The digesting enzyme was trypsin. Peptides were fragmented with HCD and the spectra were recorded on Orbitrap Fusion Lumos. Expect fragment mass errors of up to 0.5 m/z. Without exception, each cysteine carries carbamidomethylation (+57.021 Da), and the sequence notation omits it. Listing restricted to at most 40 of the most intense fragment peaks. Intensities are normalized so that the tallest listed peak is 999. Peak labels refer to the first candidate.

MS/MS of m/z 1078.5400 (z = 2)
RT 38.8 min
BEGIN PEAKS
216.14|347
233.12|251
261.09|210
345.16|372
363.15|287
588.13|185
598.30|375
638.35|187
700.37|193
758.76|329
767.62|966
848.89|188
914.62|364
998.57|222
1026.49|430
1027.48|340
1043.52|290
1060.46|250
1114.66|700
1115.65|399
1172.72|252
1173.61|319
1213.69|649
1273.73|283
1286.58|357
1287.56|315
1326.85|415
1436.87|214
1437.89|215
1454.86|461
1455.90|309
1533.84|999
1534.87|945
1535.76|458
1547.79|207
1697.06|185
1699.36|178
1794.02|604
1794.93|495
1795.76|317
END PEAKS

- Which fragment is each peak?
  * 1172.72 = y10
* 1273.73 = y11 +T
* 1436.87 = y12 +Y
* 1533.84 = y13 +P
* 767.62 = y13^2
* 1697.06 = y14 +Y
* 848.89 = y14^2
* 1794.02 = y15 +P
* 216.14 = b2 +NT
* 363.15 = b3 +F
* 345.16 = b3-H2O
* 758.76 = y6 or y13-H2O^2
* 1437.89 = y12 isotope
* 1534.87 = y13 isotope
* 1794.93 = y15 isotope

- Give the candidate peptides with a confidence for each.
  NTFPYPYTLDDAHLFITK
P(correct): 0.99
Alternatives: nothing close

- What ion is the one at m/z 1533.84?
  The ion at m/z 1533.84 is y13, corresponding to the last 13 residues (PYTLDDAHLFITK), charge 1+.

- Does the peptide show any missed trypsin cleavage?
  Zero missed sites.

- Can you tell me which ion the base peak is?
  The ion at m/z 1533.84 is y13, corresponding to the last 13 residues (PYTLDDAHLFITK), charge 1+.